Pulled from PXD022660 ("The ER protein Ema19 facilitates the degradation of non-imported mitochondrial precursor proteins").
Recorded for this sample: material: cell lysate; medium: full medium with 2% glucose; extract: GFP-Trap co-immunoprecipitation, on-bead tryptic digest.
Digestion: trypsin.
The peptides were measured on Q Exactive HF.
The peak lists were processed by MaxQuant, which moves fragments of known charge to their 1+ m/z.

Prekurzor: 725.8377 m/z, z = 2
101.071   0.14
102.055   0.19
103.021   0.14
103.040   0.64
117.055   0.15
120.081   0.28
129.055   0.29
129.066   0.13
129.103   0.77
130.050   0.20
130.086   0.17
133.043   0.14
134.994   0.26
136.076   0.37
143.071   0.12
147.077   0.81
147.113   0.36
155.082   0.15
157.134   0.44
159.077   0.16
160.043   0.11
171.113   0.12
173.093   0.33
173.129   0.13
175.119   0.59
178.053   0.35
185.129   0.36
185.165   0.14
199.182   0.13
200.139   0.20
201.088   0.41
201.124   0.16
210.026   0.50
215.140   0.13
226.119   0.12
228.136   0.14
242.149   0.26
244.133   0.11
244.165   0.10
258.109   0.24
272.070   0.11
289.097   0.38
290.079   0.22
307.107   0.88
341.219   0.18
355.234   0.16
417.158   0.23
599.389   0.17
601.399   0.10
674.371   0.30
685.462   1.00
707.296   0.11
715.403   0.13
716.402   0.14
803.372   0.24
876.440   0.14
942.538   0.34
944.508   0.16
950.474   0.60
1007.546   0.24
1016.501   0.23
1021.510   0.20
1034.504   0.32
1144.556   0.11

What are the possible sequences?
AEGFDKPTGIQC(+57.02)Q, probability 0.99

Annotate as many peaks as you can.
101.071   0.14 immonium Q
102.055   0.19 immonium E
103.021   0.14 n/a
103.040   0.64 n/a
117.055   0.15 n/a
120.081   0.28 immonium F
129.055   0.29 n/a
129.066   0.13 y1-H2O
129.103   0.77 n/a
130.050   0.20 y1-NH3
130.086   0.17 n/a
133.043   0.14 immonium C(cam)
134.994   0.26 n/a
136.076   0.37 n/a
143.071   0.12 n/a
147.077   0.81 y1
147.113   0.36 n/a
155.082   0.15 n/a
157.134   0.44 n/a
159.077   0.16 n/a
160.043   0.11 n/a
171.113   0.12 n/a
173.093   0.33 a2
173.129   0.13 n/a
175.119   0.59 n/a
178.053   0.35 n/a
185.129   0.36 n/a
185.165   0.14 n/a
199.182   0.13 n/a
200.139   0.20 n/a
201.088   0.41 b2
201.124   0.16 n/a
210.026   0.50 n/a
215.140   0.13 n/a
226.119   0.12 n/a
228.136   0.14 n/a
242.149   0.26 n/a
244.133   0.11 n/a
244.165   0.10 n/a
258.109   0.24 b3
272.070   0.11 n/a
289.097   0.38 y2-H2O
290.079   0.22 y2-NH3
307.107   0.88 y2
341.219   0.18 n/a
355.234   0.16 n/a
417.158   0.23 y3-H2O
599.389   0.17 n/a
601.399   0.10 n/a
674.371   0.30 n/a
685.462   1.00 n/a
707.296   0.11 n/a
715.403   0.13 n/a
716.402   0.14 n/a
803.372   0.24 y7
876.440   0.14 n/a
942.538   0.34 n/a
944.508   0.16 n/a
950.474   0.60 n/a
1007.546   0.24 n/a
1016.501   0.23 b10
1021.510   0.20 n/a
1034.504   0.32 n/a
1144.556   0.11 b11

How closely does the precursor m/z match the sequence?
m/z calculated: 725.8352. Resulting error: +3.5 ppm.

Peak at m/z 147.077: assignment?
The ion y1 gives the peak at m/z 147.077; it corresponds to the last residue (Q), charge 1+.

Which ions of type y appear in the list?
y1, y2 and y7.

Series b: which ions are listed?
b2, b3, b10 and b11.